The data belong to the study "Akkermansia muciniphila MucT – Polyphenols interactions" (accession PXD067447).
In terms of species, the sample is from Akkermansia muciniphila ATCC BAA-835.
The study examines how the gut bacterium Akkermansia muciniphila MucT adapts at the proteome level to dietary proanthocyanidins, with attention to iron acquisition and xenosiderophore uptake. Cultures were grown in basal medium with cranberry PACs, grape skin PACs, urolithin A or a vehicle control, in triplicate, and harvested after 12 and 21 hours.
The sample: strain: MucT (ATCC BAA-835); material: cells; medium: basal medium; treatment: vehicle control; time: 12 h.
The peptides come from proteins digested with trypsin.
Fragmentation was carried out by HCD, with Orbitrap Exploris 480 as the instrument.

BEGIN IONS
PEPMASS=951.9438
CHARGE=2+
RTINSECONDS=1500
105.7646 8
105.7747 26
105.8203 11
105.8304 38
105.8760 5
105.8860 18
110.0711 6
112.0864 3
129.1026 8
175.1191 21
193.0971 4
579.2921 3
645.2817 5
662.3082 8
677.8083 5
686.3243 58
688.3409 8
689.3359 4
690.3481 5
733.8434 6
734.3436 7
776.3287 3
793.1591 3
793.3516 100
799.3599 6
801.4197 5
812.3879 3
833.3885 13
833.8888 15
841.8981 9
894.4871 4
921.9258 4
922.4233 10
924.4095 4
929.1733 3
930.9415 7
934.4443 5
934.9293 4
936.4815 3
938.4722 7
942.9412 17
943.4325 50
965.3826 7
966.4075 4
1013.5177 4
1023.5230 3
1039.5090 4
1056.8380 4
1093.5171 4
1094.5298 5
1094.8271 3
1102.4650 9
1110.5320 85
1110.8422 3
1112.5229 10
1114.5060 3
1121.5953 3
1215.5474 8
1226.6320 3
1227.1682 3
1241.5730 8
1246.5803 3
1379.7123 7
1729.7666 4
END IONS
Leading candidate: GYPVDRLHGDMPQMMR - 99%
Modifications: none
Error: +1.7 ppm
Bond coverage: 10 of 15
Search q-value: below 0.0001
Protein: RNA helicase (Amuc_0452, B2UNH8)
Organism: Akkermansia muciniphila
Neutral mass: 1901.873 Da
Residues whose order the peaks leave open: G1-Y2, P3-D5, G9-D10, P12-Q13
Annotation: imm(H) at 110.0711, imm(R-NH3) at 112.0864, y1 at 175.1191, a2 at 193.0971, y5-NH3 at 645.2817, y5 at 662.3082, y11-NH3 2+ at 677.8083, y11 2+ at 686.3243, b6 at 688.3409, b13 2+ at 733.8434, b13 2+ M+1 at 734.3436, y6-NH3 at 776.3287, y6 at 793.3516, b14 2+ at 799.3599, b7 at 801.4197, y14-NH3 2+ at 833.3885, y14-NH3 2+ M+1 at 833.8888, y14 2+ at 841.8981, b8 at 938.4722, prec-H2O 2+ at 942.9412, prec-NH3 2+ at 943.4325, y8 at 965.3826, b10-NH3 at 1093.5171, y9 at 1102.4650, b10 at 1110.5320, y10 at 1215.5474, b11 at 1241.5730